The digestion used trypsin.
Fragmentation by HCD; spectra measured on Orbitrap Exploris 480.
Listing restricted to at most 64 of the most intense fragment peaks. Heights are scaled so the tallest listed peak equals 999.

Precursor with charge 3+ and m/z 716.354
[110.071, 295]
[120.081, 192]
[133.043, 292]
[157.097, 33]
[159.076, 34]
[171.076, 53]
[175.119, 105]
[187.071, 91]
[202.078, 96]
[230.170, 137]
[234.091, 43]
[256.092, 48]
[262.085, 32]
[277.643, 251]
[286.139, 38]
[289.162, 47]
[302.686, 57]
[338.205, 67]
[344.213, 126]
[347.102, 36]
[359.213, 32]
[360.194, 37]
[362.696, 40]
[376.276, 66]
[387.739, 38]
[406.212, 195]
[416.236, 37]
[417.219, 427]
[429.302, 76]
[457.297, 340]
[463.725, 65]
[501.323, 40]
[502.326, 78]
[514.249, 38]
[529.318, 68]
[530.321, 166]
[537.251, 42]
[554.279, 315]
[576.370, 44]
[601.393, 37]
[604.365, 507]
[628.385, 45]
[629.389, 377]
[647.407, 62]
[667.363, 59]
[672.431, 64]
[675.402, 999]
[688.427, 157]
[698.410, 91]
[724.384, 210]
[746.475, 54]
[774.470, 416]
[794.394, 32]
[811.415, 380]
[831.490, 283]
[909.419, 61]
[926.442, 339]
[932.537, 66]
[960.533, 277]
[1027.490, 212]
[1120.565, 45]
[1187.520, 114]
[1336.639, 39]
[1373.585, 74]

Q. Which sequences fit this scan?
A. {"(tmt)-NLFAVGEC(cam)TN(deam)SGLHGANR": "very strong"}

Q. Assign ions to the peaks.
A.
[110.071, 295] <immonium H>
[120.081, 192] <immonium F>
[133.043, 292] <immonium C(cam)>
[157.097, 33] <internal VG>
[159.076, 34] <internal GE-CO>
[171.076, 53] <unassigned>
[175.119, 105] <y1>
[187.071, 91] <internal GE>
[202.078, 96] <unassigned>
[230.170, 137] <intact tag>
[234.091, 43] <internal C(cam)T-CO>
[256.092, 48] <unassigned>
[262.085, 32] <internal C(cam)T>
[277.643, 251] <y5^2+>
[286.139, 38] <internal VGE>
[289.162, 47] <y2>
[302.686, 57] <unassigned>
[338.205, 67] <unassigned>
[344.213, 126] <b1>
[347.102, 36] <internal GEC(cam)>
[359.213, 32] <unassigned>
[360.194, 37] <unassigned>
[362.696, 40] <y7^2+>
[376.276, 66] <unassigned>
[387.739, 38] <unassigned>
[406.212, 195] <y8^2+>
[416.236, 37] <unassigned>
[417.219, 427] <y4>
[429.302, 76] <a2>
[457.297, 340] <b2>
[463.725, 65] <y9^2+>
[501.323, 40] <unassigned>
[502.326, 78] <unassigned>
[514.249, 38] <y10^2+>
[529.318, 68] <unassigned>
[530.321, 166] <unassigned>
[537.251, 42] <y5-NH3>
[554.279, 315] <y5>
[576.370, 44] <a3>
[601.393, 37] <unassigned>
[604.365, 507] <b3>
[628.385, 45] <unassigned>
[629.389, 377] <unassigned>
[647.407, 62] <a4>
[667.363, 59] <y6>
[672.431, 64] <unassigned>
[675.402, 999] <b4>
[688.427, 157] <unassigned>
[698.410, 91] <unassigned>
[724.384, 210] <y7>
[746.475, 54] <a5>
[774.470, 416] <b5>
[794.394, 32] <y8-NH3>
[811.415, 380] <y8>
[831.490, 283] <b6>
[909.419, 61] <y9-NH3>
[926.442, 339] <y9>
[932.537, 66] <a7>
[960.533, 277] <b7>
[1027.490, 212] <y10>
[1120.565, 45] <b8>
[1187.520, 114] <y11>
[1336.639, 39] <b10>
[1373.585, 74] <y13>